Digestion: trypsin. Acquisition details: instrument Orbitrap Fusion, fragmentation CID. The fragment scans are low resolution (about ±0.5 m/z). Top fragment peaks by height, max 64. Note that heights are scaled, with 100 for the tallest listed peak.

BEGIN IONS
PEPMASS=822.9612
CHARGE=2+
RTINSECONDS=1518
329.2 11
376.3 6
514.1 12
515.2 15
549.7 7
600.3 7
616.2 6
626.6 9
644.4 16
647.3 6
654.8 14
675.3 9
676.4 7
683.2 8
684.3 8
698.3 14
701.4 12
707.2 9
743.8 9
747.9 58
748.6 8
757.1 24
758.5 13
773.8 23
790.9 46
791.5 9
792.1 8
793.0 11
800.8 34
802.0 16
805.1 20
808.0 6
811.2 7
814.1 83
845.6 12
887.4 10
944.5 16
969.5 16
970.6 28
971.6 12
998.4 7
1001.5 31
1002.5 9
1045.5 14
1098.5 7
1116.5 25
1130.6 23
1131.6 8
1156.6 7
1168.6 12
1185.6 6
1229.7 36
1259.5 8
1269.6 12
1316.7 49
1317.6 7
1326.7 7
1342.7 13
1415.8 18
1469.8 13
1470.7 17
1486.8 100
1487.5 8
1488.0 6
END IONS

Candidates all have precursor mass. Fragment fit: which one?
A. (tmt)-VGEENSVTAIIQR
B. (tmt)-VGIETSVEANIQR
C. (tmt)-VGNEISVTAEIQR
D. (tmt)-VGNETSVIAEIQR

Answer: A ((tmt)-VGEENSVTAIIQR). b and y ions matched: 19 for A, 6 for B, 7 for C and 7 for D.

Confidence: very strong, 99%
Peaks accounted for:
mz,ion
329.2,b1
515.2,b3
600.3,y5
616.2,a4
644.4,b4
683.2,y6-H2O
684.3,y6-NH3
701.4,y6
758.5,b5
800.8,y7
802.0,y7 isotope
814.1,parent-H2O 2+
845.6,b6
887.4,y8
944.5,b7
1001.5,y9
1002.5,y9 isotope
1045.5,b8
1098.5,b9-H2O
1116.5,b9
1130.6,y10
1131.6,y10 isotope
1229.7,b10
1259.5,y11
1316.7,y12
1317.6,y12 isotope
1342.7,b11
1470.7,b12